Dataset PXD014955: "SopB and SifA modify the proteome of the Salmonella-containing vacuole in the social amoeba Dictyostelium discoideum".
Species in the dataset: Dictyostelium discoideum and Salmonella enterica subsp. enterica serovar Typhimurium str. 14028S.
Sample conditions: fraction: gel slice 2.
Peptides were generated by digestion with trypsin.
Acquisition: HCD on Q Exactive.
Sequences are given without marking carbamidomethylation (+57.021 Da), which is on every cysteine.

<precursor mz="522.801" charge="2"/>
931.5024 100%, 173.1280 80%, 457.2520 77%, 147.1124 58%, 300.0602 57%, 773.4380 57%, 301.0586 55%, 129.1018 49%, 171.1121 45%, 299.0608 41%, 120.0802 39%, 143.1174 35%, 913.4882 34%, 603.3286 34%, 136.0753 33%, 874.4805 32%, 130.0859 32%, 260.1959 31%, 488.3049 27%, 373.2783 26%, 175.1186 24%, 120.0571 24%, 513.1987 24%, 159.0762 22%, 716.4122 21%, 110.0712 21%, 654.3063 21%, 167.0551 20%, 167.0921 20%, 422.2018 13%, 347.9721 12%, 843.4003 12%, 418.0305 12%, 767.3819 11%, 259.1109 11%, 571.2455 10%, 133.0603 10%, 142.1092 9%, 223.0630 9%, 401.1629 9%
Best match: IGTGIN[Deamidated]DLLK
Confidence: 99%
Modified residues: deamidation on N6; Intensity explained: 57%; Backbone bonds with an ion: 9 of 9; Source protein: Talin-A (talA, P0CE95); Location: 1657-1666; Precursor neutral mass: 1043.587 Da; Stretches of unproven order: none
Explained peaks: y1 147.1124 | y2 260.1959 | y3 373.2783 | y4 488.3049 | y5 603.3286 | y6 716.4122 | y7 773.4380 | y8 874.4805 | y9 931.5024 | b2 171.1121 | y1-H2O 129.1018 | y1-NH3 130.0859 | y9-H2O 913.4882 | y9-H2O++ 457.2520 | b7-H2O 654.3063 | b8-H2O 767.3819 | a2 143.1174 | int(GT) 159.0762 | int(GIN[Deamidated]D) 401.1629